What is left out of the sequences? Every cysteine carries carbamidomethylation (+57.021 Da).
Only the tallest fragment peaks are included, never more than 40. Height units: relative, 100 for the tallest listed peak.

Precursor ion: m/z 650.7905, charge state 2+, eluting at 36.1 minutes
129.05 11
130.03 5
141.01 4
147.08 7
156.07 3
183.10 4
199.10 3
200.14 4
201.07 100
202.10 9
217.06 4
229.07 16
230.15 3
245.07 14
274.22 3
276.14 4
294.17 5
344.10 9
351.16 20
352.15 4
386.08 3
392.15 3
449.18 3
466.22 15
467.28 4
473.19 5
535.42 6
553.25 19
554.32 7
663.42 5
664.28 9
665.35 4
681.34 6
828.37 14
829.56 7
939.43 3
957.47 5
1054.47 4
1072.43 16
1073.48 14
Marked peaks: 201.07: a_2, 351.16: y_3, 553.25: y_5, 229.07: b_2, 1072.43: y_9, 466.22: y_4, 828.37: y_7, 1073.48: y_9 isotope, 129.05: y_1-H2O, 344.10: b_3, 664.28: y_6-NH3, 829.56: y_7 isotope, 147.08: y_1, 554.32: y_5 isotope, 681.34: y_6, 473.19: b_4, 294.17: y_2, 663.42: y_6-H2O, 957.47: y_8, 352.15: y_3 isotope, 276.14: y_2-H2O, 665.35: y_6-NH3 isotope, 467.28: y_4 isotope, 1054.47: y_9-H2O, 939.43: y_8-H2O, 449.18: y_4-NH3
Call: DIDEFQSN(+0.98)GFK
Certainty: 95%
Other candidates: nothing close
Precursor error: +3.5 ppm
Explained intensity: 82%
Bonds covered: 9 of 10
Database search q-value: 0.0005
Measured neutral mass: 1299.566 Da

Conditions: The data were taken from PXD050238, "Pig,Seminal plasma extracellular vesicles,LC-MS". The sample comes from Sus scrofa domesticus. Conditions of this sample: strain: Yorkshire; material: seminal plasma extracellular vesicles; extract: ultracentrifugation-isolated vesicles, urea lysis, FASP trypsin digest. Peptides were produced with trypsin as the protease. Spectra from Orbitrap Fusion, fragmentation method HCD. Fragments were measured at unit resolution, so match them within 0.5 m/z.